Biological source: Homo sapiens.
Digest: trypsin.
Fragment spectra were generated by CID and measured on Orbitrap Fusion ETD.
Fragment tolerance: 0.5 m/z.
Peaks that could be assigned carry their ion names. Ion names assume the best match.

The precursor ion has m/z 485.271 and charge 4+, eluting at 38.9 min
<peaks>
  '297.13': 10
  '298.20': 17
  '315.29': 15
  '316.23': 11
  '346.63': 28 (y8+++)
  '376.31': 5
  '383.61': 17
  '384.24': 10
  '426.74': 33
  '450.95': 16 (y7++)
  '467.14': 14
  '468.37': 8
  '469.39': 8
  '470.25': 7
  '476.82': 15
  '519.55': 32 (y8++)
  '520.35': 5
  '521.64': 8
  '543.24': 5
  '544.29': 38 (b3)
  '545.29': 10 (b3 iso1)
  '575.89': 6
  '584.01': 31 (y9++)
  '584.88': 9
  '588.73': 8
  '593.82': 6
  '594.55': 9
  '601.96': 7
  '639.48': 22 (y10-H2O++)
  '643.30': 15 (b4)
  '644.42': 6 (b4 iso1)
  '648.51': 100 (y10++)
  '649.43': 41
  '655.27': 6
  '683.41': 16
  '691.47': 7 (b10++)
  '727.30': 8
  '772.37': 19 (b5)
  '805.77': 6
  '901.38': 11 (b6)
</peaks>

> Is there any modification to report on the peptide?
Yes, a TMT 6/10/11-plex tag on the N-terminus.

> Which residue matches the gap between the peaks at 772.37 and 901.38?
It works out to 129.01, which fits glutamate (E) (residue mass 129.04).

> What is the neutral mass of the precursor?
1937.055 Da, the result of (m/z minus 1.00728) times 4.

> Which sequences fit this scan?
- [+229.1629]-EQGVEEHETLLLRR (0.99)

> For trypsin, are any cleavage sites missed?
1 in total, after R13.

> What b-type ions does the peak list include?
b3, b4, b5, b6 and b10.